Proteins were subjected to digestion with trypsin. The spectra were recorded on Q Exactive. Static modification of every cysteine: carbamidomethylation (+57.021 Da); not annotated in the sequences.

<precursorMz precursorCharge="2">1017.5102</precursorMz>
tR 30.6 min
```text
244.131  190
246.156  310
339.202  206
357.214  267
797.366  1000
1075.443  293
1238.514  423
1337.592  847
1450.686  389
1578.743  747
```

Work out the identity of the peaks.
| m/z | ion |
|---|---|
| 246.156 | y2 +AR |
| 797.366 | y7 |
| 1075.443 | y9 +YD |
| 1238.514 | y10 +Y |
| 1337.592 | y11 +V |
| 1450.686 | y12 +I |
| 1578.743 | y14 +GA |
| 244.131 | b2 +DK |
| 357.214 | b3 +L |
| 339.202 | b3-H2O |

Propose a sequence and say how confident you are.
DKLVGAIVYYDGQHNDAR
Conf.: very strong, 99%

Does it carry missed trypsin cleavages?
The missed-cleavage count is 1, with no cut after K2.

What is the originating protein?
Glycerol-3-phosphate dehydrogenase, mitochondrial (Gpd2, Q64521), residues 210 to 227.